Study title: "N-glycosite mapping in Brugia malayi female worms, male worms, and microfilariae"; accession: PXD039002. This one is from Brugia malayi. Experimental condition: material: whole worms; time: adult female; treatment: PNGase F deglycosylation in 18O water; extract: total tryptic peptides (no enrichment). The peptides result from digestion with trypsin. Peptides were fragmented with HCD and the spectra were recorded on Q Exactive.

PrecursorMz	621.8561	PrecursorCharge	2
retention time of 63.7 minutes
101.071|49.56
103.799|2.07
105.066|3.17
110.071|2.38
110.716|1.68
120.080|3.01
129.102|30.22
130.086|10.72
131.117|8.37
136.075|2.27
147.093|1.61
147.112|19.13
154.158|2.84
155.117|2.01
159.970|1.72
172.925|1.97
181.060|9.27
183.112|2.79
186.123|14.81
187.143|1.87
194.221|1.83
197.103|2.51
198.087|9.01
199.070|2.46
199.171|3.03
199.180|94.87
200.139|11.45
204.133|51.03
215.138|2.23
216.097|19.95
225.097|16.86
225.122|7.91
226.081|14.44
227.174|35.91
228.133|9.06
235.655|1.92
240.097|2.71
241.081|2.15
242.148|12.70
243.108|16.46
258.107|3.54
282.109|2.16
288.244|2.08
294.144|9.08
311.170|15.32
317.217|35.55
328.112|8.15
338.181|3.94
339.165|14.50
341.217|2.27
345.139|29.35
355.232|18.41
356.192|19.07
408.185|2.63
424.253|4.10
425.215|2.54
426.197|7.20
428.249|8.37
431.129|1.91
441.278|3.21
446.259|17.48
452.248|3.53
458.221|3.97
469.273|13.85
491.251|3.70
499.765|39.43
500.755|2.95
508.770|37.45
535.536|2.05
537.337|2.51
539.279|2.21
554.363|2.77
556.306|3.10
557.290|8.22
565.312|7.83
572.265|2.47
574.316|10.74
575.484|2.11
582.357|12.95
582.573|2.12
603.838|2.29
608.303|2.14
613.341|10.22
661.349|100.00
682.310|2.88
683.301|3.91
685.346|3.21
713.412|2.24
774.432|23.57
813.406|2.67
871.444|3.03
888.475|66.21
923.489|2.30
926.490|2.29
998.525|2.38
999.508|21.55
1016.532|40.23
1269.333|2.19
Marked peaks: y1 147.112, y2 204.133, y3 317.217, y4 446.259, y5 574.316, y6 661.349, y7 774.432, y8 888.475, y9 1016.532, y9++ 508.770, y10++ 565.312, b2 227.174, b3 355.232, b4 469.273, b5 582.357, b8 926.490, y1-H2O 129.102, y1-NH3 130.086, y2-H2O 186.123, y4-H2O 428.249, y5-H2O 556.306, y5-NH3 557.290, y8-NH3 871.444, y9-H2O 998.525, y9-NH3 999.508, y9-H2O++ 499.765, b4-NH3 452.248, a2 199.180, a4 441.278, a5 554.363, precursor-NH3++ 613.341, SQ-H2O internal 198.087, NI-CO internal 200.139, SQ internal 216.097, NI internal 228.133, QE-H2O internal 240.097, LQ internal 242.148, QN internal 243.108, QE internal 258.107, SQE internal 345.139, LQN internal 356.192, ISQE internal 458.221, immonium Q 101.071
Proposed sequence: LLQNISQELGK
Match confidence: 0.99
Monoisotopic mass: 1241.6980 Da
Precursor error: -0.2 ppm
Share of listed intensity explained: 81%